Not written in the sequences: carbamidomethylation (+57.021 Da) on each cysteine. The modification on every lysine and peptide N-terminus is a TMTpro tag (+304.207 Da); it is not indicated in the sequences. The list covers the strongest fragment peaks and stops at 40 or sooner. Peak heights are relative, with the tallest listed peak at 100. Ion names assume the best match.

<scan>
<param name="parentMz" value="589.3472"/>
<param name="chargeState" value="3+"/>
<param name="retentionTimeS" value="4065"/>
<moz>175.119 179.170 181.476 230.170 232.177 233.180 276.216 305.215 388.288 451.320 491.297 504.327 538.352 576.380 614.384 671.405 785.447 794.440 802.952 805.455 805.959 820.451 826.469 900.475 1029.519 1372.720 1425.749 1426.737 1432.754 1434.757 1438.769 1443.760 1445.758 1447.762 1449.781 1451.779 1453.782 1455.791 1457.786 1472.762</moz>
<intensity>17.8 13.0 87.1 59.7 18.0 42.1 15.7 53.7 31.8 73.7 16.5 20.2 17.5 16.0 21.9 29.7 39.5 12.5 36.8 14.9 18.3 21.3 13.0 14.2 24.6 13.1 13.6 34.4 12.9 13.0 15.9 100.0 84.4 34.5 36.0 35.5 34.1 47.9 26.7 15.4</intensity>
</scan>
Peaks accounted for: {"451.320": "y1", "614.384": "y2", "671.405": "y3", "785.447": "y4", "900.475": "y5", "1029.519": "y6", "491.297": "b3^2+", "305.215": "whole tag"}
Putative peptide: KEDNGYK
Chance of being right: 0.99
Mods: only the fixed ones
Elemental formula: C60[13C]21H131N13[15N]6O23
Monoisotopic mass: 1765.0192 Da
Precursor error: +0.3 ppm
Cleavages seen: 6 of 6
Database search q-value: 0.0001
Observed mass: 1765.020 Da
Residues the ladder does not order: none

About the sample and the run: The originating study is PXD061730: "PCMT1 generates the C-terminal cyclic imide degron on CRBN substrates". The study's record names Homo sapiens and Mus musculus. Conditions of this sample: run type: fraction series; material: hippocampus; tmt channels: wild type and Crbn knockout mice (4 each); fraction: 7. The proteins were cleaved with trypsin. These are HCD spectra acquired on Orbitrap Eclipse.